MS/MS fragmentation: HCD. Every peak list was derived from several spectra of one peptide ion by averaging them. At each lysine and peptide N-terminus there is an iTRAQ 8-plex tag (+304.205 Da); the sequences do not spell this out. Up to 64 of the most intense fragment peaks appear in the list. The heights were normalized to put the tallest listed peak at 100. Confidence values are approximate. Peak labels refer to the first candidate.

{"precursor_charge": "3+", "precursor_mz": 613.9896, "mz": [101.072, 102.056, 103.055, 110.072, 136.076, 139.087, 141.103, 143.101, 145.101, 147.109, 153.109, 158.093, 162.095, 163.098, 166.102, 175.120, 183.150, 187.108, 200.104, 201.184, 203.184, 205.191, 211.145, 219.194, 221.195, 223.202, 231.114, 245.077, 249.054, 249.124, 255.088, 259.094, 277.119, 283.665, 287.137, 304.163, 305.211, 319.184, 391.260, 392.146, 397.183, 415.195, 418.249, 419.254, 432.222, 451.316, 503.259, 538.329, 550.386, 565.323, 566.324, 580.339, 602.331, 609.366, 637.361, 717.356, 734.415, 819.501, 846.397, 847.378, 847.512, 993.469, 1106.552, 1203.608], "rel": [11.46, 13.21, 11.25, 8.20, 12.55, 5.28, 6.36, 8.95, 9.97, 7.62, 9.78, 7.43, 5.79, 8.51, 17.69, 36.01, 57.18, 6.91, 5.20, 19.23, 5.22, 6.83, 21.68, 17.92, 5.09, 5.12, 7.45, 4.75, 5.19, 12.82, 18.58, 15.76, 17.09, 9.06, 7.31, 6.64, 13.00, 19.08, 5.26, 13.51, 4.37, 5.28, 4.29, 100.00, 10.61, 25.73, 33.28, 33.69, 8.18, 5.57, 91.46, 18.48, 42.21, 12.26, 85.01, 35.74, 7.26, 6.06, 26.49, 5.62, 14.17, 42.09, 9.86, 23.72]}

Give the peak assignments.
101.072 Q immonium
102.056 E immonium
158.093 y1-NH3
175.120 y1
183.150 internal PI-CO
200.104 internal AQ
211.145 internal PI
245.077 internal ED
249.124 internal FE-CO
277.119 internal FE
287.137 y2-NH3
304.163 y2
305.211 tag ion
391.260 a1
392.146 internal FED
415.195 y3-NH3
419.254 b1
432.222 y3
503.259 y4
538.329 a2
566.324 b2
602.331 y5
609.366 a3
637.361 b3
717.356 y6
734.415 b4
819.501 a5
846.397 y7
847.512 b5
993.469 y8
1106.552 y9
1203.608 y10

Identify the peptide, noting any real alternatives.
1. NFAPIFEDVAQER (confidence 0.99)

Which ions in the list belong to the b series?
b1, b2, b3, b4 and b5.

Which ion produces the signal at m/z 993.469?
m/z 993.469 is identified as y8, representing the last 8 residues (FEDVAQER), charge 1+.